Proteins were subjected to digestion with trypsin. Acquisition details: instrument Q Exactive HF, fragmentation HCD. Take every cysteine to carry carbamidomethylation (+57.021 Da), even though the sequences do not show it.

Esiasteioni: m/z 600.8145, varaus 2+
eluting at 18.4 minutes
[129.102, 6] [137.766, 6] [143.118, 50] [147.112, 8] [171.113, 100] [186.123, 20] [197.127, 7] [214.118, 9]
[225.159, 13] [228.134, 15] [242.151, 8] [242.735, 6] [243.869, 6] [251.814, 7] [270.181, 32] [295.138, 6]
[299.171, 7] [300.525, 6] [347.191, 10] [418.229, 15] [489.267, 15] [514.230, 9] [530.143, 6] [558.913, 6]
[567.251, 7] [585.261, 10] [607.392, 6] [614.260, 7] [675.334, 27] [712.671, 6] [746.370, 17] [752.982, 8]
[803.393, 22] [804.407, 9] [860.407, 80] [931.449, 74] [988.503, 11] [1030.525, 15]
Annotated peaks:
* 129.102 = y(1)-H2O
* 143.118 = a(2)
* 147.112 = y(1)
* 171.113 = b(2)
* 214.118 = internal AAA
* 228.134 = internal VAG
* 242.151 = internal AVA
* 270.181 = b(3)
* 299.171 = internal AVAG
* 347.191 = y(3)
* 418.229 = y(4)
* 489.267 = y(5)
* 675.334 = y(7)
* 746.370 = y(8)
* 803.393 = y(9)
* 860.407 = y(10)
* 931.449 = y(11)
* 1030.525 = y(12)
Best match: VAVAGGAGEAAAEK 99%
Mods: none
Calculated monoisotopic mass: 1199.6146 Da
Measured neutral mass: 1199.614 Da
Specificity: one end was not made by the enzyme
Residues the ladder does not order: V1-A2, G8-E9, A12-E13